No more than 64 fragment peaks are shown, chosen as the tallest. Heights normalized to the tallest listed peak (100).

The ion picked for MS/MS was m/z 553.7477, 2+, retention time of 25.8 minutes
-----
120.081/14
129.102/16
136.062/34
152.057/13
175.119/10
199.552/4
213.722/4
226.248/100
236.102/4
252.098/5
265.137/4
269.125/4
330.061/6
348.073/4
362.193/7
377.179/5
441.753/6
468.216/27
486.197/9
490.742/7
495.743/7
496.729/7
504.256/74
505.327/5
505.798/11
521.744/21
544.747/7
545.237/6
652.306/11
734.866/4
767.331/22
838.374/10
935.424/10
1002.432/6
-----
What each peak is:
| m/z | ion |
|---|---|
| 175.119 | y1 +R |
| 377.179 | y3 +SD |
| 652.306 | y5 +FQ |
| 767.331 | y6 +D |
| 838.374 | y7 +A |
| 935.424 | y8 +P |
| 468.216 | y8++ |
| 496.729 | y9++ +G |
| 269.125 | b3 +NGP |
| 252.098 | b3-NH3 |
| 544.747 | parent-H2O++ |
| 545.237 | parent-NH3++ |
| 120.081 | F immonium |
Interpretation: NGPADFQSDR, near certain
PTMs: none
Formula: C45H67N15O18
Theoretical neutral mass: 1105.4789 Da
Intensity explained: 29%
Bond coverage: 7 of 9
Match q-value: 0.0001
Measured neutral mass: 1105.481 Da
Order not shown by the fragments: F6-Q7, S8-D9

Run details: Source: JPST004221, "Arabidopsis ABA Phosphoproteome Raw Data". In terms of species, the sample is from Arabidopsis thaliana. Sample conditions: strain: Col-0; genotype: wild type; material: shoot; treatment: abscisic acid (ABA); dose: 50 µM; time: 90 min; extract: phosphopeptide enrichment (HAMMOC). Protease: trypsin. Mass spectrometer: Q Exactive. Fragmentation method: HCD.